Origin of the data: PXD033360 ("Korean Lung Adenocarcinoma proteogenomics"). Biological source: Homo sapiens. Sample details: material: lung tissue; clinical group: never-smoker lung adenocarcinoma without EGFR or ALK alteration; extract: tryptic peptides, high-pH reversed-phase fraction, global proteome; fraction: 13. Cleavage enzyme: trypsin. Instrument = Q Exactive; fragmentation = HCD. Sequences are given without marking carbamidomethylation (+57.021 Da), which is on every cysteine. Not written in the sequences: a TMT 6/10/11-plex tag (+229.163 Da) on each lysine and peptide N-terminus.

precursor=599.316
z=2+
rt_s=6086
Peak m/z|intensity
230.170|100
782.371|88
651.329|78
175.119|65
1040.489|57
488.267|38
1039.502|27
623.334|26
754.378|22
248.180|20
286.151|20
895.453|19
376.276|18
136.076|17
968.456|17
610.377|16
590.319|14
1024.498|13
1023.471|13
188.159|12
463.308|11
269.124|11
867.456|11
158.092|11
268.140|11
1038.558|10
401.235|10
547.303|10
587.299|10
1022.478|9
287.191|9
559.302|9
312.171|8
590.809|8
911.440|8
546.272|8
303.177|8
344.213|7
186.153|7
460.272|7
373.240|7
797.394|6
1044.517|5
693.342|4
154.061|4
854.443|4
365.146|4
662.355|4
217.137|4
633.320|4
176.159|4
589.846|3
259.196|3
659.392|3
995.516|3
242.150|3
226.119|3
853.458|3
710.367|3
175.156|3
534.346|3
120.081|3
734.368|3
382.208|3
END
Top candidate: GNSYMIQR
Reliability: secure, 99%
Molecular formula: C48[13C]4H85N14[15N]O15S
Calculated monoisotopic mass: 1196.6175 Da
Share of listed intensity explained: 62%
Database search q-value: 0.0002
Protein: Integrin alpha-3 (ITGA3, P26006)
Protein positions: 222-229
Species: Homo sapiens
Observed mass: 1196.617 Da
Residues whose order the peaks leave open: none
Labelled peaks: 230.170 intact tag | 782.371 b5 | 651.329 b4 | 175.119 y1 | 488.267 b3 | 623.334 a4 | 754.378 a5 | 286.151 y2-NH3 | 895.453 b6 | 136.076 immonium Y | 867.456 a6 | 158.092 y1-NH3 | 401.235 b2 | 547.303 y4 | 287.191 b1 | 590.809 p-NH3^2+ | 911.440 y7 | 303.177 y2 | 460.272 a3 | 373.240 a2 | 797.394 y6 | 693.342 y5-NH3 | 365.146 NSY internal | 633.320 b4-H2O | 259.196 a1 | 242.150 IQ internal | 710.367 y5